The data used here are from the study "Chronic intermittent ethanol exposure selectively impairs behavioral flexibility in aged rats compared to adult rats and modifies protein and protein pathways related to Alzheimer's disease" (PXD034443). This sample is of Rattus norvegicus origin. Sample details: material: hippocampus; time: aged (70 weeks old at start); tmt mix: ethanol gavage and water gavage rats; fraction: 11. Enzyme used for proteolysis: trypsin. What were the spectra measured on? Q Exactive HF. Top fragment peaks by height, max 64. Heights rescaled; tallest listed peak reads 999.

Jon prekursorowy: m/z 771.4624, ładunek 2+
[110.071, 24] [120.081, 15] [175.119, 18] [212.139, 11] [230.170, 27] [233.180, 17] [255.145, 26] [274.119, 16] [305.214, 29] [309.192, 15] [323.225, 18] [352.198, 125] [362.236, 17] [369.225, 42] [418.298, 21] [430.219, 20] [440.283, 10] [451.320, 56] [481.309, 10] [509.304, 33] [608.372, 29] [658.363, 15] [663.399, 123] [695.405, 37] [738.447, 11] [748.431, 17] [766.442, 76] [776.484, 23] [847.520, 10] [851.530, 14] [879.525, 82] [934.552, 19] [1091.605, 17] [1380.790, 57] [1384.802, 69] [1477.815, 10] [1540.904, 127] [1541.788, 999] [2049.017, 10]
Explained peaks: 451.320 -> y1+, 663.399 -> y3+, 776.484 -> y4+, 847.520 -> y5+, 934.552 -> y6+, 362.236 -> b1+, 509.304 -> b2+, 608.372 -> b3+, 695.405 -> b4+, 766.442 -> b5+, 879.525 -> b6+, 1091.605 -> b8+, 748.431 -> b5-H2O+, 481.309 -> a2+, 738.447 -> a5+, 851.530 -> a6+, 120.081 -> Imm-F, 305.214 -> whole tag
ID: [+304.2071]-GFVSALPDK[+304.2071]
Confidence in the match: very high
Alternatives: none close
Modified residues: a TMTpro tag on the N-terminus and a TMTpro tag on K9
Elemental formula: C59[13C]14H118N12[15N]4O19
Calculated mass: 1540.9110 Da
Mass error: -0.5 ppm
Explained intensity: 27%
Backbone bonds with an ion: 7 of 8
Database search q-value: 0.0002